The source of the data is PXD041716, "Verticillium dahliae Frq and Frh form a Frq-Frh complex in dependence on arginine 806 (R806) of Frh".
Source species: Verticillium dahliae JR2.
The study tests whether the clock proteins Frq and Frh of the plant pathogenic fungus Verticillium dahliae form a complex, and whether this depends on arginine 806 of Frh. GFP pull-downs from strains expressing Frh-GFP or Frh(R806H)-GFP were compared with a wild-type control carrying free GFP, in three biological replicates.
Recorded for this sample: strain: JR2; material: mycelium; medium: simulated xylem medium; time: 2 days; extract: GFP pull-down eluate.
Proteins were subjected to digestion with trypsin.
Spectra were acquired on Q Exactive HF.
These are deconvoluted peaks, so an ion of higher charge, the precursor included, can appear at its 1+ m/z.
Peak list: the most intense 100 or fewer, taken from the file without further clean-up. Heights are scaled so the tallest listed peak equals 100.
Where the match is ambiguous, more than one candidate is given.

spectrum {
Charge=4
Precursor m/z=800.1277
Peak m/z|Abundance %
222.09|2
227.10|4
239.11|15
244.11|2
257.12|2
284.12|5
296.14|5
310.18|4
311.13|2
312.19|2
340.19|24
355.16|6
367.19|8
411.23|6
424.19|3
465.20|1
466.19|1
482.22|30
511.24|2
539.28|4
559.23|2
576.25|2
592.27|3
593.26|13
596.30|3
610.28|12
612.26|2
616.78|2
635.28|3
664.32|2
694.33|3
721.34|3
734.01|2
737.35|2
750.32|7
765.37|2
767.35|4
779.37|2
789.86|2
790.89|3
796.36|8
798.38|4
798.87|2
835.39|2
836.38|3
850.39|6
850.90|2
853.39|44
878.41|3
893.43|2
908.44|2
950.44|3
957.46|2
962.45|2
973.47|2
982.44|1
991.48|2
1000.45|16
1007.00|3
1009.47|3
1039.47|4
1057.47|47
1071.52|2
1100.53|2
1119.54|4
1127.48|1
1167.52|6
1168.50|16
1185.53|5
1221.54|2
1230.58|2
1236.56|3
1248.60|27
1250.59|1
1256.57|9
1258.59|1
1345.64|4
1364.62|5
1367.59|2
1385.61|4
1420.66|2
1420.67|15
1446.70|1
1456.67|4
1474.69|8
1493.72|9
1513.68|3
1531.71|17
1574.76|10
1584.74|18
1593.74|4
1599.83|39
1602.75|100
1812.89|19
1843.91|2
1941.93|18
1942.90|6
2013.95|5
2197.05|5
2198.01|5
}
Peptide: THGAGPNDKIGAEPEGAPLEAQGFGWQN(deam)GYK, 0.98
Modified residues: deamidation on N28 | Calculated monoisotopic mass: 3196.4850 Da | Precursor error: -1.0 ppm | Cleavages seen: 24 of 30 | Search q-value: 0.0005 | Organism: Verticillium dahliae | Measured neutral mass: 3196.482 Da | Residues whose order the peaks leave open: T1-H2, A4-G5, P6-N7, G11-E13, Y30-K31
Fragment ions: y2 310.18, y3 367.19, y4 482.22, y5 610.28, y6 796.36, y7 853.39, y8 1000.45, y9 1057.47, y10 1185.53, y11 1256.57, y12 1385.61, y14++ 798.38, b2 239.11, b3 296.14, b5 424.19, b7 635.28, b8 750.32, b9 878.41, b10 991.48, b13 1248.60, b14 1345.64, b15 1474.69, b16 1531.71, b16+++ 511.24, b17 1602.75, b18++ 850.39, b19 1812.89, b20 1941.93, b21++ 1007.00, y4-NH3 465.20, y5-NH3 593.26, y10-NH3 1168.50, y12-H2O 1367.59, y14-NH3++ 789.86, b10-H2O 973.47, b13-H2O 1230.58, b14-H2O++ 664.32, b15-H2O 1456.67, b17-H2O 1584.74, b20-H2O++ 962.45, a15 1446.70, a17 1574.76, int. EP 227.10, int. GW 244.11, int. AQG 257.12, int. PEG 284.12, int. PLE 340.19, int. GAEP 355.16, int. APLE 411.23, int. PLEAQ 539.28, b18++ iso1 850.90